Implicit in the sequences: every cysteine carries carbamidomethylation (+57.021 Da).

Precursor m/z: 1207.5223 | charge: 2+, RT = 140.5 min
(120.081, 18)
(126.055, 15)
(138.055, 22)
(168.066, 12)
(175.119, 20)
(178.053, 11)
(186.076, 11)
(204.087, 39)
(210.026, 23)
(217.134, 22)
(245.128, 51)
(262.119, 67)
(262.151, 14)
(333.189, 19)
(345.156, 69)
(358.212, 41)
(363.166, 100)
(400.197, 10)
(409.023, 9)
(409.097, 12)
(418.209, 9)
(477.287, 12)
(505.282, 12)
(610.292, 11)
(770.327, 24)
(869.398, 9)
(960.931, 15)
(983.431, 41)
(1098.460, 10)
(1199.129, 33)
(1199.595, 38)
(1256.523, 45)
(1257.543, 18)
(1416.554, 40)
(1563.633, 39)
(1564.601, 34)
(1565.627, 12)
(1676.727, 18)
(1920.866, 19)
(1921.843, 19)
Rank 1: FNTMPFLFCGTDNVCNYASR - confident
Calculated mass: 2413.0290 Da
Cleavages seen: 15 of 19
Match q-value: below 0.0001
Order taken from the database: F1-N2, P5-F6, G10-T11, N16-Y17
Ions assigned: y1 at 175.119; y2 at 262.151; y3 at 333.189; y5 at 610.292; y6 at 770.327; y7 at 869.398; y8 at 983.431; y9 at 1098.460; y11 at 1256.523; y12 at 1416.554; y13 at 1563.633; y14 at 1676.727; y16 at 1920.866; y16++ at 960.931; b2 at 262.119; b3 at 363.166; y2-NH3 at 245.128; b3-H2O at 345.156; int(PFL) at 358.212; int(PFLF) at 505.282; imm(F) at 120.081

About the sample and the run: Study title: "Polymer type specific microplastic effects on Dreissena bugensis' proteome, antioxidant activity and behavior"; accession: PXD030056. organism=Dreissena rostriformis bugensis. Sample details: material: digestive gland. Digested with trypsin. Instrument | Q Exactive HF-X.